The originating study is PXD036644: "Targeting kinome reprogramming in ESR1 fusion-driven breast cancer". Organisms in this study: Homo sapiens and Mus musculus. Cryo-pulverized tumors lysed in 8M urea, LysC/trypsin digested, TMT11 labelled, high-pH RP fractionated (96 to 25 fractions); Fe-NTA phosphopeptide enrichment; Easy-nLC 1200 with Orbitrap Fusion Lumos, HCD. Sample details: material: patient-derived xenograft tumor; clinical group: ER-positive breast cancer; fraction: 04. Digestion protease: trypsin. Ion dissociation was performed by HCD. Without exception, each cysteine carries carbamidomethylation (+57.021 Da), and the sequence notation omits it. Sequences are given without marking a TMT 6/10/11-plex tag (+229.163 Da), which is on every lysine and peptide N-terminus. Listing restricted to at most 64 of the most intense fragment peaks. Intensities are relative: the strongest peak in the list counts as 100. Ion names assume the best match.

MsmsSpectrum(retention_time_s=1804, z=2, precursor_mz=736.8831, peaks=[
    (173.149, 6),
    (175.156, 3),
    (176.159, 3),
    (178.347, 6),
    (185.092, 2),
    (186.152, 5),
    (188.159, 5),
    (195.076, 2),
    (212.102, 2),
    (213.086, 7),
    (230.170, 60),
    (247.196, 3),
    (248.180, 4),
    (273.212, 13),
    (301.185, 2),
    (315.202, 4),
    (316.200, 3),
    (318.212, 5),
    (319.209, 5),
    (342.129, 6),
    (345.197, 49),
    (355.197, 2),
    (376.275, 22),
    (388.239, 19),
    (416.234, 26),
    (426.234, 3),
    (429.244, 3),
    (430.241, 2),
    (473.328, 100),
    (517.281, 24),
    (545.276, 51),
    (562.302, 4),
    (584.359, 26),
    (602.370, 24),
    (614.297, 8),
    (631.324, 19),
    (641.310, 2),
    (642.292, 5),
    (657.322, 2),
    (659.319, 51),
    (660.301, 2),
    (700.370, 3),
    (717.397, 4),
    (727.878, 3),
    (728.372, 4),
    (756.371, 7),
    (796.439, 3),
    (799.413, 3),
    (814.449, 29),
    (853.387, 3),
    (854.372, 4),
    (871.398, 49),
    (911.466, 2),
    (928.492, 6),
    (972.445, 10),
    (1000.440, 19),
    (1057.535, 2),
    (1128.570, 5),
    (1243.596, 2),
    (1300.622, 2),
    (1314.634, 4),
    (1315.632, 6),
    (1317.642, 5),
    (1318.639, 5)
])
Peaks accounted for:
- 185.092: internal PD-28
- 212.102: internal NP
- 213.086: internal PD
- 230.170: intact tag
- 342.129: internal PDE
- 345.197: b1
- 376.275: y1
- 388.239: a2
- 416.234: b2
- 473.328: y2
- 517.281: a3
- 545.276: b3
- 584.359: y3-18
- 602.370: y3
- 631.324: a4
- 641.310: b4-18
- 642.292: b4-17
- 659.319: b4
- 700.370: y4-17
- 717.397: y4
- 727.878: precursor-18(2+)
- 728.372: precursor-17(2+)
- 756.371: b5
- 796.439: y5-18
- 814.449: y5
- 853.387: b6-18
- 854.372: b6-17
- 871.398: b6
- 911.466: y6-17
- 928.492: y6
- 972.445: a7
- 1000.440: b7
- 1057.535: y7
- 1128.570: y8
Candidate: DAENPDEPK - 99%
Elemental formula: C57[13C]8H103N13[15N]2O23 | Calculated monoisotopic mass: 1471.7560 Da | Matched intensity: 84% | Bond coverage: 8 of 8 | Source protein: Rab3 GTPase-activating protein non-catalytic subunit (RAB3GAP2, Q9H2M9) | Residues: 964-972 | Species: Homo sapiens | Observed mass: 1471.752 Da